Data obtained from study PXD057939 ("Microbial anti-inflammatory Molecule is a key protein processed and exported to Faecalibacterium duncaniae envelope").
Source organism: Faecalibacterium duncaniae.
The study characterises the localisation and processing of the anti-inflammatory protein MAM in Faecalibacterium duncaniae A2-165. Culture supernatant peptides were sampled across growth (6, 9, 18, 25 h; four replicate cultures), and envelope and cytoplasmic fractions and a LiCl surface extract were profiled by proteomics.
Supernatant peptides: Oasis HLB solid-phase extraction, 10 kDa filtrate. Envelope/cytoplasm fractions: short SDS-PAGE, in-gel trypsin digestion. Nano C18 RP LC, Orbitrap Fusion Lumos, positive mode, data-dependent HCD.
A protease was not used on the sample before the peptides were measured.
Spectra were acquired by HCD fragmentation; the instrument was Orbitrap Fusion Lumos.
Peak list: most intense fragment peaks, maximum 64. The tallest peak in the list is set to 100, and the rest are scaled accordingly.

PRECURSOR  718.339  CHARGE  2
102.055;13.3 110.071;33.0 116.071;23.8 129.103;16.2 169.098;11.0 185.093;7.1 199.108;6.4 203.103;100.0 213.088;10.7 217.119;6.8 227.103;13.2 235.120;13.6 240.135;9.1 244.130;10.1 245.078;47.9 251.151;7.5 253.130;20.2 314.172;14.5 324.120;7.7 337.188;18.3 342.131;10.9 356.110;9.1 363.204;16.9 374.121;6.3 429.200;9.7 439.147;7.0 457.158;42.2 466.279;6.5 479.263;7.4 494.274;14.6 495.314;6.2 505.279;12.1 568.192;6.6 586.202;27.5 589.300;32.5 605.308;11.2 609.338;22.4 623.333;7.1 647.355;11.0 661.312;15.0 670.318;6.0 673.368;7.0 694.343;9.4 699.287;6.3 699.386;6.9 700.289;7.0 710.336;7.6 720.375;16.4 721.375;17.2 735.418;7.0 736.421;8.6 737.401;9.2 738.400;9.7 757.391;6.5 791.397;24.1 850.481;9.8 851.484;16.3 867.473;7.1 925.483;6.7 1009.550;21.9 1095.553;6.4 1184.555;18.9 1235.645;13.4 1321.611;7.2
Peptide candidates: {"(-17.03)-QTEDELQDKIHP": "99%"}
Share of listed intensity explained: 34%; From protein: Beta-casein (CSN2, P02666); Protein positions: 55-66; Precursor neutral mass: 1434.663 Da
Identified fragments:
y1 +P: 116.071
y2 +H: 253.130
y5 +DKI: 609.338
y6 +Q: 737.401
y7 +L: 850.481
b2 +(-17.03)-QT: 213.088
b3 +E: 342.131
b4 +D: 457.158
b5 +E: 586.202
b6 +L: 699.287
y2-H2O: 235.120
y6-NH3: 720.375
b3-H2O: 324.120
b4-H2O: 439.147
b5-H2O: 568.192
a2: 185.093
internal-EDE-H2O: 356.110
internal-EDE: 374.121
internal-DKIH: 494.274
imm(E): 102.055
imm(H): 110.071